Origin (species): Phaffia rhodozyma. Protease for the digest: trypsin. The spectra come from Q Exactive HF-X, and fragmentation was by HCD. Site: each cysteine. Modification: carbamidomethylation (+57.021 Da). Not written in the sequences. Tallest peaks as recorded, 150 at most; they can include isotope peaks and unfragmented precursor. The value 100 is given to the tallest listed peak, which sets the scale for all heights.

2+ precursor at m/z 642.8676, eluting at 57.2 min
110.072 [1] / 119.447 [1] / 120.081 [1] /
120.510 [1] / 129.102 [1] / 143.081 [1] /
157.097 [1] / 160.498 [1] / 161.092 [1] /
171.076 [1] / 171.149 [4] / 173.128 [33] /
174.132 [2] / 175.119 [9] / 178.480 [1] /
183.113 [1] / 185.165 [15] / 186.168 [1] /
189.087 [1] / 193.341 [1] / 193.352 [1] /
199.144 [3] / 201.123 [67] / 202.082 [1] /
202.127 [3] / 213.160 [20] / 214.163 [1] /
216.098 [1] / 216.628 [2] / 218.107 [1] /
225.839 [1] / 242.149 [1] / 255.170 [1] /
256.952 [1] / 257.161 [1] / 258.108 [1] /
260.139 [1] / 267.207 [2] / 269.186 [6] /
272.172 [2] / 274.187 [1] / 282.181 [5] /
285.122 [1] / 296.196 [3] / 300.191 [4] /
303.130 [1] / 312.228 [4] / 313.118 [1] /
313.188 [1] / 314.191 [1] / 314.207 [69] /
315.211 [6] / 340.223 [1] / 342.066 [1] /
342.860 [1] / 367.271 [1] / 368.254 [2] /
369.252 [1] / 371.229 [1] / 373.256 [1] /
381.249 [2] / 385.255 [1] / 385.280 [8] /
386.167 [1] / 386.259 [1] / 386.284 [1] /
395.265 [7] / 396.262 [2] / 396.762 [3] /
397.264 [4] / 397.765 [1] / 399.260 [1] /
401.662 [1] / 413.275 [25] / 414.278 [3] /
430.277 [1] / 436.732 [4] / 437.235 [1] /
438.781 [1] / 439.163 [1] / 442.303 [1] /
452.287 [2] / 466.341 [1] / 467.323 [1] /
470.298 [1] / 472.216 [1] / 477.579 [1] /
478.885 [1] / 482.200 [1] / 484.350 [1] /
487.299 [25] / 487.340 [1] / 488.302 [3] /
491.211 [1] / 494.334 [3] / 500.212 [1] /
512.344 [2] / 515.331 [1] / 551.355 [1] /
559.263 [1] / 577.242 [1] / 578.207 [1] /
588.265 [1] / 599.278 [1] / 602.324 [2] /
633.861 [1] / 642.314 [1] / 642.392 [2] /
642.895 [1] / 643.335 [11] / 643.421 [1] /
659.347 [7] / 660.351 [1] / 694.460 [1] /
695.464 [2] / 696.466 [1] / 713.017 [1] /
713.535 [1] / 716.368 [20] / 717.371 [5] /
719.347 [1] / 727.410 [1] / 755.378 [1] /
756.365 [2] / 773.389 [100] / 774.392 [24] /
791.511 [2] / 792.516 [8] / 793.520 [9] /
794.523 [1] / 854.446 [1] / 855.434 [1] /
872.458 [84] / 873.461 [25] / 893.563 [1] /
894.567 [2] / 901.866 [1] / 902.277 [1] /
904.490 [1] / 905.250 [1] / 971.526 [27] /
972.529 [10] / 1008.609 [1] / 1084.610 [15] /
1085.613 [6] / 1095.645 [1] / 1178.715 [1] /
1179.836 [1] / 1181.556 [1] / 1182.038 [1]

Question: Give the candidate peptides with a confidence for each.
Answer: TVLVVGGGDGGVVR
Probability: 99%
Next best: none found

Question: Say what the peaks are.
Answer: 773.389 y(9) | 872.458 y(10) | 314.207 b(3) | 201.123 b(2) | 173.128 a(2) | 971.526 y(11) | 873.461 y(10) M+1 | 487.299 y(5) | 413.275 b(4) | 774.392 y(9) M+1 | 716.368 y(8) | 213.160 internal VL | 1084.610 y(12) | 185.165 internal VL-CO | 972.529 y(11) M+1 | 175.119 y(1) | 385.280 a(4) | 395.265 b(4)-H2O | 659.347 y(7) | 1085.613 y(12) M+1 | 315.211 b(3) M+1 | 717.371 y(8) M+1 | 436.732 y(10)++ | 171.149 internal VV-CO | 312.228 internal VLV | 414.278 b(4) M+1 | 296.196 b(3)-H2O | 202.127 b(2) M+1 | 488.302 y(5) M+1 | 199.144 internal VV | 494.334 b(5)-H2O | 602.324 y(6) | 174.132 a(2) M+1 | 512.344 b(5) | 756.365 y(9)-NH3 | 660.351 y(7) M+1 | 129.102 internal VG-CO | 386.284 a(4) M+1 | 274.187 y(2) | 755.378 y(9)-H2O | 430.277 y(4) | 437.235 y(10)++ M+1 | 186.168 internal VL-CO M+1 | 257.161 y(2)-NH3 | 484.350 a(5) | 157.097 internal VG | 854.446 y(10)-H2O | 551.355 b(6)-H2O | 214.163 internal VL M+1 | 855.434 y(10)-NH3 | 369.252 internal LVVG | 183.113 b(2)-H2O | 313.188 internal VVGG | 633.861 parent-H2O++ | 373.256 y(3)
Another precursor seems to contribute: STSNTPPVIIPR (2+, m/z 641.36): 189.087 b(2) | 272.172 y(2) | 385.255 y(3) | 491.211 b(5) | 588.265 b(6) | 694.460 y(6) | 791.511 y(7)